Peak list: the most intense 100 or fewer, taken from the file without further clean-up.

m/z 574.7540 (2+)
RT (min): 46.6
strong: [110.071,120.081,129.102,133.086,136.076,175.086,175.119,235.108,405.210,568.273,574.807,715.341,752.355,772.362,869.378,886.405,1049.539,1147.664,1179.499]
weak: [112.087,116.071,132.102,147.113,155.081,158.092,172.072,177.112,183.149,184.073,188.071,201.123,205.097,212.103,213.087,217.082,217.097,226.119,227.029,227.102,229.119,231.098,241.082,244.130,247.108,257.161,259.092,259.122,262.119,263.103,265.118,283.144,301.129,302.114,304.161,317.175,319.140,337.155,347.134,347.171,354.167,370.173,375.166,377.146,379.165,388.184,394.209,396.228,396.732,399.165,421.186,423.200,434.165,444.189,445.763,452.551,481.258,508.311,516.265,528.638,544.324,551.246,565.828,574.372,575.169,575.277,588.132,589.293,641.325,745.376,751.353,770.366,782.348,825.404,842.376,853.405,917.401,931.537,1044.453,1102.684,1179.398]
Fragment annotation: 175.12 is y1+ +R, 304.16 is y2+ +E, 405.21 is y3+ +T, 568.27 is y4+ +Y, 715.34 is y5+ +F, 772.36 is y6+ +G, 886.41 is y7+ +N, 263.10 is b2+ +DF, 377.15 is b3+ +N, 434.17 is b4+ +G, 158.09 is y1-NH3+, 388.18 is y3-NH3+, 551.25 is y4-NH3+, 869.38 is y7-NH3+, 235.11 is a2+, 172.07 is internal NG, 205.10 is internal GF, 213.09 is internal TE-H2O, 231.10 is internal TE, 247.11 is internal YT-H2O, 262.12 is internal FN, 265.12 is internal YT, 319.14 is internal FNG, 112.09 is immonium R-NH3, 120.08 is immonium F, 136.08 is immonium Y
Best candidate: DFNGFYTER, probability 0.99
PTMs: none
Precursor mass error: +0.0 ppm
Cleavages seen: 7 of 8
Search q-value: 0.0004

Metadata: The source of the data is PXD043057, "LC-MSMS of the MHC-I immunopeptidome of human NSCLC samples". The biological material was derived from Homo sapiens. Conditions of this sample: material: lung tumor tissue; clinical group: non-small cell lung carcinoma; extract: MHC class I immunoprecipitation (W6/32), eluted peptides. Which protease was used? None; the peptides were measured undigested. The instrument used was orbitrap.